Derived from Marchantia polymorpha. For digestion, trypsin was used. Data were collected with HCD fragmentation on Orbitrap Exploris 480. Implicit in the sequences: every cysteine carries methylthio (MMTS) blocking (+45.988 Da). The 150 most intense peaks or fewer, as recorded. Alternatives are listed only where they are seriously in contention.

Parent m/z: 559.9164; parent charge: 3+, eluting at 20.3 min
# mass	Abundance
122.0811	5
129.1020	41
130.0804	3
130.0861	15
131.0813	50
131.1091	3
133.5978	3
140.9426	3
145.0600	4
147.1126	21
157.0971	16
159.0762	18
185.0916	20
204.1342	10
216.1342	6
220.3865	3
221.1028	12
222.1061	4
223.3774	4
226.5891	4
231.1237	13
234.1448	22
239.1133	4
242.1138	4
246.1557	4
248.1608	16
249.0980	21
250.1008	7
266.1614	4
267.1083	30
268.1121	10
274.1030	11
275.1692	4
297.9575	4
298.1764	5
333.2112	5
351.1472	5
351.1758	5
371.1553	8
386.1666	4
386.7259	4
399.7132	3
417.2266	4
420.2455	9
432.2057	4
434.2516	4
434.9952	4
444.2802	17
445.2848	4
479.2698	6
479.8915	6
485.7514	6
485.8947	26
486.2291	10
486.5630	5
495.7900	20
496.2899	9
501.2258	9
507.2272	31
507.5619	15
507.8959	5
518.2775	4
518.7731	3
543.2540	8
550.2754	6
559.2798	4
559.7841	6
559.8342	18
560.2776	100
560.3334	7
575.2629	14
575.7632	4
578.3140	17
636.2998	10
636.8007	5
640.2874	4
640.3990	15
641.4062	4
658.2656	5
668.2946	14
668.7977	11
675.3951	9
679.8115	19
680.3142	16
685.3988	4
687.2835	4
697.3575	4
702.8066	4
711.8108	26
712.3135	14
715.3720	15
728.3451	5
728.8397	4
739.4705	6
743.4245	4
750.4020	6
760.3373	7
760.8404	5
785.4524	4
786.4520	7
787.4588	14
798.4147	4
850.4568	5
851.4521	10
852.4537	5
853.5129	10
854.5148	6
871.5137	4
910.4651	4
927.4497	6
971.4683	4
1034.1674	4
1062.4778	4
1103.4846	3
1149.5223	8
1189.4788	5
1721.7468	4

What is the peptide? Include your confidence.
SAPSGESAEM(+15.99)HGTSVSK
How sure: 99%

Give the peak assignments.
147.1126  y(1)
234.1448  y(2)
333.2112  y(3)
420.2455  y(4)
578.3140  y(6)
715.3720  y(7)
1062.4778  y(10)
1149.5223  y(11)
575.2629  y(11)^2
668.2946  y(13)^2
711.8108  y(14)^2
760.3373  y(15)^2
507.2272  y(15)^3
159.0762  b(2)
129.1020  y(1)-H2O
130.0861  y(1)-NH3
216.1342  y(2)-H2O
697.3575  y(7)-H2O
798.4147  y(8)-CH4SO
927.4497  y(9)-CH4SO
636.2998  y(13)-CH4SO^2
679.8115  y(14)-CH4SO^2
702.8066  y(14)-H2O^2
131.0813  a(2)
242.1138  internal-PSG
274.1030  internal-SGE
371.1553  internal-PSGE
507.5619  y(15)^3+i
507.8959  y(15)^3+2i
575.7632  y(11)^2+i
636.8007  y(13)-CH4SO^2+i
668.7977  y(13)^2+i
680.3142  y(14)-CH4SO^2+i
712.3135  y(14)^2+i
760.8404  y(15)^2+i